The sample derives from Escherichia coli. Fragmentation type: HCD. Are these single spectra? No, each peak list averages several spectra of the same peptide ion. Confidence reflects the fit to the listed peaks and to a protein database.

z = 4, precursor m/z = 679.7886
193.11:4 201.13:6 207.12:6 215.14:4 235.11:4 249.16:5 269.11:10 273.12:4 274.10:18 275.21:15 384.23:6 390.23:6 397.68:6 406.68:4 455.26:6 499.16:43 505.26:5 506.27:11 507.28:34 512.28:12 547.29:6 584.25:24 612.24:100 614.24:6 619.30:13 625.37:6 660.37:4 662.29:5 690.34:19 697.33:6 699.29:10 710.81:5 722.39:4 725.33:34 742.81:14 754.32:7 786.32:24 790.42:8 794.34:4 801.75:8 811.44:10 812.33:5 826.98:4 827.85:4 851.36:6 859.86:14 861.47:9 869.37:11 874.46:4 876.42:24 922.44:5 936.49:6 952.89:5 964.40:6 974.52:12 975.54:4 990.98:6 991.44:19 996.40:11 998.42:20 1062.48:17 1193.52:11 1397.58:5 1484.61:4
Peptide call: HMDDIISGEFSSGM[Oxidation]MADWANDDKK, probability 0.70; else HMDDIISGEFSSGMM[Oxidation]ADWANDDKK, probability 0.25
Assigned peaks, taking the likeliest candidate:
- internal IS, 201.13
- internal FS-CO, 207.12
- internal FS, 235.11
- b2, 269.11
- internal SGE, 274.10
- y2, 275.21
- y3, 390.23
- b7-H2O²⁺, 397.68
- b7²⁺, 406.68
- b4, 499.16
- y4, 505.26
- a5, 584.25
- b5, 612.24
- y5, 619.30
- y6, 690.34
- a6, 697.33
- y12²⁺, 699.29
- y13-CH4SO²⁺, 710.81
- b6, 725.33
- y13²⁺, 742.81
- y14-CH4SO²⁺, 754.32
- y14²⁺, 786.32
- b7-H2O, 794.34
- y15-CH4SO²⁺, 827.85
- b8-H2O, 851.36
- y15²⁺, 859.86
- b8, 869.37
- y7, 876.42
- y17²⁺, 952.89
- y18-CH4SO²⁺, 964.40
- y8, 991.44
- y18²⁺, 996.40
- b9, 998.42
- y9, 1062.48
- y10, 1193.52
- y12, 1397.58
- y13, 1484.61